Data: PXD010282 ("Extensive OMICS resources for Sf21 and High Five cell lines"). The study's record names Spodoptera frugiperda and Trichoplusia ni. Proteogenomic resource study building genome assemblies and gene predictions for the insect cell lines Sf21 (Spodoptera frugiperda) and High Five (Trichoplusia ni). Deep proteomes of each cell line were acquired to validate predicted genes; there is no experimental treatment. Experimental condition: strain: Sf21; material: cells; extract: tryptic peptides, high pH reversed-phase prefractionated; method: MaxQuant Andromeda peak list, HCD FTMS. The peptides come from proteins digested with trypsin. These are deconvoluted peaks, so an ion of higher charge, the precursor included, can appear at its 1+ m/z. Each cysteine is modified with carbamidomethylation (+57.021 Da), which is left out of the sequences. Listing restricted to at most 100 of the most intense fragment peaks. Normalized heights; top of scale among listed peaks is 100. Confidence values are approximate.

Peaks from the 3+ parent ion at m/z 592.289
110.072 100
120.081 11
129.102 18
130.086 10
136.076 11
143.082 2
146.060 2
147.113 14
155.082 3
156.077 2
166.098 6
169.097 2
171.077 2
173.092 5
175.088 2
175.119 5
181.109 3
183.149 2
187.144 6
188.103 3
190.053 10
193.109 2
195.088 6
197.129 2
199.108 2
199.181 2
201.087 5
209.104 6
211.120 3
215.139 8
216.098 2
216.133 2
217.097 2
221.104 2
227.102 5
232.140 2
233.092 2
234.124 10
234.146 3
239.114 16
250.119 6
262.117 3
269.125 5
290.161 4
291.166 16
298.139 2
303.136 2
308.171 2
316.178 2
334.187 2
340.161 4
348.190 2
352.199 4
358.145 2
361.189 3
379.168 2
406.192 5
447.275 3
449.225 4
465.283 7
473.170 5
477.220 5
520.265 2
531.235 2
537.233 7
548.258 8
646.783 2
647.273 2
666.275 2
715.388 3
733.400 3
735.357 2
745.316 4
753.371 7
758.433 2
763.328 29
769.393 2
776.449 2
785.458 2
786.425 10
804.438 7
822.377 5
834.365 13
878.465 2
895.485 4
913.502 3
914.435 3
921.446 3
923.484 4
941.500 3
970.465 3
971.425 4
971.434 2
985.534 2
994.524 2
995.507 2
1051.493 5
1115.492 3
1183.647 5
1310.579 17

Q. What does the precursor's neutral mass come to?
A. 1773.845 Da, found by subtracting 1.00728 from the m/z and multiplying the difference by 3.

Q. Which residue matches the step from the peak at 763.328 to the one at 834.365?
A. Subtraction gives 71.037, which matches the residue mass of alanine (A) (71.037).

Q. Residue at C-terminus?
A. The residue is lysine (K).

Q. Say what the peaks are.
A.
- 147.11: y(1) +K
- 234.15: y(2) +S
- 291.17: y(3) +G
- 406.19: y(4) +D
- 537.23: y(5) +M
- 269.13: y(5)++
- 666.28: y(6) +E
- 763.33: y(7) +P
- 834.37: y(8) +A
- 971.43: y(9) +H
- 1310.58: y(13)
- 239.11: b(2) +HT
- 352.20: b(3) +L
- 465.28: b(4) +L
- 733.40: b(7) +PGN
- 804.44: b(8) +A
- 941.50: b(9) +H
- 129.10: y(1)-H2O
- 130.09: y(1)-NH3
- 216.13: y(2)-H2O
- 195.09: y(4)-NH3++
- 745.32: y(7)-H2O
- 646.78: y(13)-H2O++
- 647.27: y(13)-NH3++
- 221.10: b(2)-H2O
- 334.19: b(3)-H2O
- 447.28: b(4)-H2O
- 715.39: b(7)-H2O
- 786.43: b(8)-H2O
- 923.48: b(9)-H2O
- 994.52: b(10)-H2O
- 995.51: b(10)-NH3
- 211.12: a(2)
- 913.50: a(9)
- 155.08: int PG
- 169.10: int AP
- 181.11: int AH-CO
- 187.14: int TL-CO
- 197.13: int TL-H2O
- 199.11: int PE-CO
- 209.10: int AH
- 215.14: int TL
- 227.10: int PE
- 298.14: int APE
- 340.16: int PGNA
- 358.15: int PEM
- 473.17: int PEMD
- 477.22: int PGNAH
- 548.26: int PGNAHA
- 110.07: imm. H

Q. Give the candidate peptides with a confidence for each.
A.
#1 HTLLPGNAHAPEMDGSK, probability 99%

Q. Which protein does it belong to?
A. NFX1-type zinc finger-containing protein 1 isoform X1 (LOC118268862, A0A9R0EJV6, Spodoptera frugiperda), residues 2025 to 2041 (shared; other genes: 1).

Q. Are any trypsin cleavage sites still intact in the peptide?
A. The peptide contains none.